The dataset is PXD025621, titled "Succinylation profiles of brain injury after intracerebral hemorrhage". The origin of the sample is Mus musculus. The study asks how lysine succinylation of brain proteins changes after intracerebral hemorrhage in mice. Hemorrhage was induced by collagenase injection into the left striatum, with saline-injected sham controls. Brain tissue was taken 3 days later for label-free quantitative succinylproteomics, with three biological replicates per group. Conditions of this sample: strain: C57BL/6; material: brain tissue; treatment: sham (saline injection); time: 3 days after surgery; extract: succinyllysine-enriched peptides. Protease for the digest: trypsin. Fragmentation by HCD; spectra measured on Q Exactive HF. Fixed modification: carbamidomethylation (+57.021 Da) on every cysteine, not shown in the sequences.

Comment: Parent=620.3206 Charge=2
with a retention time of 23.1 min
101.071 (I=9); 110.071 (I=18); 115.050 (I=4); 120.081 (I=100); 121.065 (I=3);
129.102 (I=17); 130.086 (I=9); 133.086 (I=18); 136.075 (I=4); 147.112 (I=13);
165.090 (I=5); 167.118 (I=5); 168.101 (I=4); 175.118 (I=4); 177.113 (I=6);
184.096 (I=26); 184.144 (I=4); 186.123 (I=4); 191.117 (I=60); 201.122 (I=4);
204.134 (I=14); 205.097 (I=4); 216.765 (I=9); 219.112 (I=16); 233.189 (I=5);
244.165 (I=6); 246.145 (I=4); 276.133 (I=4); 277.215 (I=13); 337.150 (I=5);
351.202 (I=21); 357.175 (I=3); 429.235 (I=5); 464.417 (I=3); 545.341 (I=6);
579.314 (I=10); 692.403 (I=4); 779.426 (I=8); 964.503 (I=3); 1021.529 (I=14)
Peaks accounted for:
101.071 → immonium Q
115.050 → int GG
120.081 → immonium F
129.102 → y1-H2O
130.086 → y1-NH3
147.112 → y1
186.123 → y2-H2O
191.117 → a2
201.122 → int SL
204.134 → y2
205.097 → int FG
219.112 → b2
276.133 → b3
351.202 → y3
429.235 → int SLK[Succinyl]
579.314 → y4
692.403 → y5
779.426 → y6
964.503 → y8
1021.529 → y9
Hits:
#1 AFGGQSLK[Succinyl]FGK (prob. 99%)
Precursor mass error: -2.3 ppm; Intensity explained: 68%; Bond coverage: 8 of 10; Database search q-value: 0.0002; Protein match: Succinate dehydrogenase [ubiquinone] flavoprotein subunit, mitochondrial (Sdha, Q8K2B3); Stretches of unproven order: A1-F2, G4-Q5